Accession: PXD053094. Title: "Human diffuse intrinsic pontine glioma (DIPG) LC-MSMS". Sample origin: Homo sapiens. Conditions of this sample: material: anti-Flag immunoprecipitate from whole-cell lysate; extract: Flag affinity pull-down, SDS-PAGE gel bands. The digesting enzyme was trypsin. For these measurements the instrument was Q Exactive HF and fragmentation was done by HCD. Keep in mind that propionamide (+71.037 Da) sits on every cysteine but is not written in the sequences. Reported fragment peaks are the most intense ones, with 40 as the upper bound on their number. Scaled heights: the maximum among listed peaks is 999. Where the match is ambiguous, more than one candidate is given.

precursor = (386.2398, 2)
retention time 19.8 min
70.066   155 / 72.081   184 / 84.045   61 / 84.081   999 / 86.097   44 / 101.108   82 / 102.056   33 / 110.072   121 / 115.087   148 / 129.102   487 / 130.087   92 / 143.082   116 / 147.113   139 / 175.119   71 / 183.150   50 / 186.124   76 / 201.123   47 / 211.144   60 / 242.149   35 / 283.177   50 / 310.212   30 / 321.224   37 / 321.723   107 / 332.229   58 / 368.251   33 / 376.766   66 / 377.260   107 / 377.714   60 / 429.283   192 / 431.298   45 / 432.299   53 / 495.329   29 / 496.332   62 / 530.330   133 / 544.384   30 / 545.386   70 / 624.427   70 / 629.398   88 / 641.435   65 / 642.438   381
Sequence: AAVTPGKK
Assignment confidence: 0.99
Precursor error: +0.0 ppm | Intensity explained: 62% | Backbone bonds with an ion: 5 of 7 | Order not fixed by the main ion series: G6-K7
Peak assignments:
m/z 147.113: y1
m/z 332.229: y3
m/z 429.283: y4
m/z 530.330: y5
m/z 629.398: y6
m/z 143.082: b2
m/z 242.149: b3
m/z 129.102: y1-H2O
m/z 130.087: y1-NH3
m/z 115.087: a2
m/z 283.177: internal-PGK
m/z 70.066: immonium P
m/z 72.081: immonium V
m/z 84.081: immonium K-NH3
m/z 101.108: immonium K